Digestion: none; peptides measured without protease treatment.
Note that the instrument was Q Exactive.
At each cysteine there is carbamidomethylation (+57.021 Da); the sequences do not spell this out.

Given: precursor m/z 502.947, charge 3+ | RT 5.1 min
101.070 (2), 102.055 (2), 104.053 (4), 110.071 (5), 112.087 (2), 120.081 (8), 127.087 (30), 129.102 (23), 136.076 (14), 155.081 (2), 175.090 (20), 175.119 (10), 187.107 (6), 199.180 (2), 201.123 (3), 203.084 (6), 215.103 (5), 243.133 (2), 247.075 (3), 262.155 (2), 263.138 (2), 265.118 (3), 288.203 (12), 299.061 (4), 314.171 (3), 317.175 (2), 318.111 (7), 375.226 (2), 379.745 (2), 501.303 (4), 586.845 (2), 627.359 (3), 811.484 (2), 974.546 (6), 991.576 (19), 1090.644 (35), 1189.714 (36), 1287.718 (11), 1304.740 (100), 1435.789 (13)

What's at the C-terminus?
Arginine, written R.

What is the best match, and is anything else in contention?
1. AMDVVYALKRQGR	firm

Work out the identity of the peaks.
* 101.07 = Imm-Q
* 104.05 = Imm-M
* 112.09 = Imm-R-NH3
* 136.08 = Imm-Y
* 175.09 = a2
* 175.12 = y1
* 187.11 = internal-DV-CO
* 203.08 = b2
* 215.10 = internal-DV
* 247.08 = internal-MD
* 263.14 = internal-VY
* 314.17 = internal-DVV
* 318.11 = b3
* 586.85 = y10-NH3²⁺
* 811.48 = y7-NH3
* 974.55 = y8-NH3
* 991.58 = y8
* 1090.64 = y9
* 1189.71 = y10
* 1287.72 = y11-NH3
* 1304.74 = y11
* 1435.79 = y12

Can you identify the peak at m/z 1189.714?
The ion y10 accounts for m/z 1189.714: the last 10 residues (VVYALKRQGR), charge 1+.